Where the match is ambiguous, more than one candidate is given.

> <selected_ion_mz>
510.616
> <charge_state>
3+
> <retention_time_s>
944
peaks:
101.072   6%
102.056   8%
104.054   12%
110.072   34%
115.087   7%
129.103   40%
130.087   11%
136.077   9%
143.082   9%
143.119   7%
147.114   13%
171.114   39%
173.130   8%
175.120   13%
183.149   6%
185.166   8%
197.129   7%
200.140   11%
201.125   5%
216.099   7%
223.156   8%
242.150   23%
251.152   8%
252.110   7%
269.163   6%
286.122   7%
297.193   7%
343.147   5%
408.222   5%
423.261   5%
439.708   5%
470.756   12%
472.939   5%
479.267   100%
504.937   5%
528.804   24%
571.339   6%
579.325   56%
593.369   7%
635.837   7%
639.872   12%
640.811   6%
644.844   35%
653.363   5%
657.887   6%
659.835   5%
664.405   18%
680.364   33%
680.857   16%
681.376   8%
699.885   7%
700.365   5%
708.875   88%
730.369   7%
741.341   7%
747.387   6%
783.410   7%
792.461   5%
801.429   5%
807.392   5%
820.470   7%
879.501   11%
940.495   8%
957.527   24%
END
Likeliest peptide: LGAMTVPISGGNTRR 99%
Modified residues: none; Calculated monoisotopic mass: 1528.8144 Da; Matched intensity: 59%; Protein: Phenylacetate-coenzyme A ligase (DEACI_0825, A0A8S0XCR7); Residues: 140-154; Species: Acididesulfobacillus acetoxydans; Neutral mass: 1528.826 Da
Interpreted peaks:
m/z 479.27: y_9^2+
m/z 708.88: y_14^2+
m/z 579.33: y_11^2+
m/z 171.11: b_2
m/z 644.84: y_12^2+
m/z 680.36: y_13^2+
m/z 528.80: y_10^2+
m/z 957.53: y_9
m/z 242.15: b_3
m/z 175.12: y_1
m/z 470.76: y_9-17^2+
m/z 104.05: imm(M)
m/z 940.50: y_9-17
m/z 173.13: TV-28 internal
m/z 197.13: VP internal
m/z 143.12: a_2
m/z 730.37: y_7-17
m/z 216.10: NT internal
m/z 635.84: y_12-18^2+
m/z 747.39: y_7
m/z 700.37: y_14-17^2+
m/z 504.94: parent-17^3+
m/z 201.13: TV internal
Another precursor seems to contribute: AASQAGIYIK/2 at m/z 511.29, with b_2 143.08, y_1 147.11, y_3 423.26, y_5 593.37, y_6 664.41, y_7 792.46, y_8 879.50

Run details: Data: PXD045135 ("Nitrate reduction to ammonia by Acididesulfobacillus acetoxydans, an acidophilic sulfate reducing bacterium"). Species sampled: Acididesulfobacillus acetoxydans. Sample conditions: strain: DSM 29876; material: cells; medium: anoxic basal medium with glycerol and yeast extract; time: mid-exponential phase; treatment: nitrate as electron acceptor (20 mM nitrate). Digestion protease: trypsin. Spectra were recorded on Orbitrap Exploris 480 using HCD fragmentation.